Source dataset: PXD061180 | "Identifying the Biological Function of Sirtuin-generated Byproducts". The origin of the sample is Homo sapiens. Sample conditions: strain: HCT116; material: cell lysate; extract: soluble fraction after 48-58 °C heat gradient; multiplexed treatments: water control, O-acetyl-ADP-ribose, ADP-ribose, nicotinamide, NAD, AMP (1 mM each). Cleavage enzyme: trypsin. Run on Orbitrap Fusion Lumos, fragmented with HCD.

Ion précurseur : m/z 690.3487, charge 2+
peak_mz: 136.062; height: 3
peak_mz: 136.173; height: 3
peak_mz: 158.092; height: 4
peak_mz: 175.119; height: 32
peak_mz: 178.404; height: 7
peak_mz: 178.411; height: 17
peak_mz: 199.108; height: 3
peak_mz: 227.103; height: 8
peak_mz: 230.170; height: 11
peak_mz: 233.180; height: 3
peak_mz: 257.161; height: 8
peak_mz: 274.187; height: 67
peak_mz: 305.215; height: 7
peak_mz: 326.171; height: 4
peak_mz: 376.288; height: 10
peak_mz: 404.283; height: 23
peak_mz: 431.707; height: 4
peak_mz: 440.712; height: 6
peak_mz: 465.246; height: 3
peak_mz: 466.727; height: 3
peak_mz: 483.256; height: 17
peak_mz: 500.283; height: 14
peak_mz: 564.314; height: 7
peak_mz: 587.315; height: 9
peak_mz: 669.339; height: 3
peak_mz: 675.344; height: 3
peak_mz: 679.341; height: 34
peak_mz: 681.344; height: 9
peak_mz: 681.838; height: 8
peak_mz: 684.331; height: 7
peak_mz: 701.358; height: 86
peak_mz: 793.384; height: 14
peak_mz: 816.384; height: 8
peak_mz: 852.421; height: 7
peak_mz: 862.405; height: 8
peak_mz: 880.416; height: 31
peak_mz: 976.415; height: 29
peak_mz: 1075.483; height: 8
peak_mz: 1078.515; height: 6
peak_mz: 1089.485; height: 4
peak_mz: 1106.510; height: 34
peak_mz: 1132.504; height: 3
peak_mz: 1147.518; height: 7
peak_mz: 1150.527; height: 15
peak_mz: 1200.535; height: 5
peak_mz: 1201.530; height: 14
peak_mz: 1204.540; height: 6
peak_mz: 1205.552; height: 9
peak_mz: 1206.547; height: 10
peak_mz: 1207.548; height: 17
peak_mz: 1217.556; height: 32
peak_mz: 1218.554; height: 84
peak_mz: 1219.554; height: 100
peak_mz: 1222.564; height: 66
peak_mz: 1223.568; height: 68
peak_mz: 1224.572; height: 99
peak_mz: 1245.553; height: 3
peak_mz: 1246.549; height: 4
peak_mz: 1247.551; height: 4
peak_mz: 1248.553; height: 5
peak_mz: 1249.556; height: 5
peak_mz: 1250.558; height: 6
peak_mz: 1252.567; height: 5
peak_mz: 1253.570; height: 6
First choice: (+304.21)-VC(+57.02)DNSPEVR (99%)
Modified residues: a TMTpro tag on the N-terminus and carbamidomethylation on C2
Mass error: -0.5 ppm
Bonds covered: 7 of 8
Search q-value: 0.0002
Protein match: Importin-5 (IPO5, O00410)
Position in protein: 914-922
Species: Homo sapiens
Specificity: one end was not made by the enzyme
Stretches of unproven order: P6-E7
Explained peaks: {"158.092": "y1-NH3", "175.119": "y1", "199.108": "PE-CO internal", "227.103": "PE internal", "257.161": "y2-NH3", "274.187": "y2", "305.215": "intact tag", "326.171": "PEV internal", "376.288": "a1", "404.283": "b1", "483.256": "y4-NH3", "500.283": "y4", "564.314": "b2", "587.315": "y5", "679.341": "b3", "681.344": "precursor-H2O^2", "681.838": "precursor-NH3^2", "684.331": "y6-NH3", "701.358": "y6", "793.384": "b4", "816.384": "y7", "852.421": "a5", "862.405": "b5-H2O", "880.416": "b5", "976.415": "y8", "1078.515": "a7", "1089.485": "b7-NH3", "1106.510": "b7"}